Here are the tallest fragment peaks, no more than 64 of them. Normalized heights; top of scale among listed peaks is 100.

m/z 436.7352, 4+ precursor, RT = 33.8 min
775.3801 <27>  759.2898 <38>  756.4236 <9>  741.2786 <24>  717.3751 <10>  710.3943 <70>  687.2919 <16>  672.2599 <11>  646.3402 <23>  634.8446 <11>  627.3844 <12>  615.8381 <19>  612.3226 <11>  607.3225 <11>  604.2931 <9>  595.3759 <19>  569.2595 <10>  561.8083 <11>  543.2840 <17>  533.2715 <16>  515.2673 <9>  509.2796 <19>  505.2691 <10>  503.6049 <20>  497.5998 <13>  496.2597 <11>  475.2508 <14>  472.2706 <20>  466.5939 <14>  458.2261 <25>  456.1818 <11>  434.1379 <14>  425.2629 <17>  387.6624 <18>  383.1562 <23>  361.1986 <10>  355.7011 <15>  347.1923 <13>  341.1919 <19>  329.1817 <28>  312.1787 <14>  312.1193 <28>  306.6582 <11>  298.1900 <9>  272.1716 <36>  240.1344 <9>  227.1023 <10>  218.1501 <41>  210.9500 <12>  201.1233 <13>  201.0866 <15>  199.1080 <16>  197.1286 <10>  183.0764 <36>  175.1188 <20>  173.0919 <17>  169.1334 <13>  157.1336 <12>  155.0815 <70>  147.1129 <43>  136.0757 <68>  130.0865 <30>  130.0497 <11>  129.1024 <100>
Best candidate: EAEALKQKELEQEAK (firm, 99%)
Mods: none; Error: +3.8 ppm; Protein match: Microfibrillar-associated protein 1 (MFAP1, P55081); Residues: 216-230; Observed mass: 1742.912 Da; Order taken from the database: E1-A2, A4-L5, K6-E9
Peaks accounted for:
- y1, 147.11
- y2, 218.15
- y3, 347.19
- y4, 475.25
- y5, 604.29
- y6, 717.38
- y10++, 615.84
- y12+++, 472.27
- b2, 201.09
- b14+++, 533.27
- y1-H2O, 129.10
- y1-NH3, 130.09
- y2-NH3, 201.12
- y3-H2O, 329.18
- y4-NH3, 458.23
- y10-NH3++, 607.32
- b2-H2O, 183.08
- b3-H2O, 312.12
- b4-H2O, 383.16
- b9-H2O++, 505.27
- b10-H2O++, 561.81
- a2, 173.09

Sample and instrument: Sample species: Homo sapiens. Sample details: strain: HEK293T; material: cells. Digested with trypsin. Fragmentation was carried out by HCD.